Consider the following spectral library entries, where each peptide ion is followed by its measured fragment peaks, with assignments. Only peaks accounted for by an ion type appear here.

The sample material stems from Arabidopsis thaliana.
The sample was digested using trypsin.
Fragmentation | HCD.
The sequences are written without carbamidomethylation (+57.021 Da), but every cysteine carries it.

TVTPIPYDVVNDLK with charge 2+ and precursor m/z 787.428
136.0752/0.12 = immonium Y
147.1120/0.04 = y1
171.1131/0.06 = TP-28 internal
173.1282/0.43 = a2
183.1488/0.36 = PI-28 internal
199.1077/0.14 = TP internal
201.1230/0.43 = b2
211.1443/0.11 = PI internal
260.1970/0.08 = y2
302.1709/0.10 = b3
312.1913/0.07 = TPI internal
329.1449/0.03 = VND internal
376.1493/0.15 = PYD internal
475.2194/0.13 = PYDV internal
489.2668/0.15 = y4
531.7778/0.18 = y9^2+
574.2842/0.09 = PYDVV internal
588.3348/0.09 = y5
687.3989/0.10 = y6
802.4333/0.22 = y7
965.4810/0.10 = y8
1044.5430/0.05 = y9-18
1045.5271/0.08 = y9-17
1062.5453/1.00 = y9
1175.6135/0.04 = y10
1272.6809/0.22 = y11
1373.7256/0.08 = y12
Reliability: 0.99

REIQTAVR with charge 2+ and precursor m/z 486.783
101.0705/0.06 = immonium Q
112.0865/0.13 = immonium R-17
157.1090/0.10 = y1-18
158.0916/0.20 = y1-17
175.1183/0.88 = y1
257.1596/0.15 = y2-17
269.1241/0.08 = b2-17
286.1496/0.06 = b2
305.6697/0.12 = b5-18^2+
399.2380/0.09 = b3
477.7776/0.07 = p-18^2+
478.2698/1.00 = p-17^2+
527.2927/0.16 = b4
574.3290/0.14 = y5
610.3268/0.12 = b5-18
611.3184/0.10 = b5-17
628.3405/0.22 = b5
671.3820/0.23 = a6
682.3493/0.21 = b6-17
687.4144/0.33 = y6
699.3776/0.50 = b6
770.4515/0.52 = a7
781.4160/0.08 = b7-17
798.4474/0.25 = b7
816.4568/0.42 = y7
Reliability: 0.99

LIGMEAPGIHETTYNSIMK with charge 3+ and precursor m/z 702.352
199.1801/1.00 = a2
226.1182/0.10 = APG internal
227.1752/0.20 = b2
268.1635/0.08 = PGI internal
278.1531/0.19 = y2
284.1962/0.14 = b3
318.1113/0.20 = GME internal
389.1490/0.06 = GMEA internal
461.2389/0.09 = y4-17
478.2683/0.11 = y4
612.2854/0.09 = y10^2+
745.8681/0.50 = y13^2+
772.3812/0.08 = y14-18^2+
781.3885/0.09 = y14^2+
781.8956/0.14 = y14^2+ 13C
939.9493/0.10 = y17^2+
940.4422/0.12 = y8-17
957.4747/0.30 = y8
1086.5082/0.27 = y9
1223.5717/0.26 = y10
1473.6885/0.09 = y13-17
1490.7411/0.18 = y13
Reliability: 0.99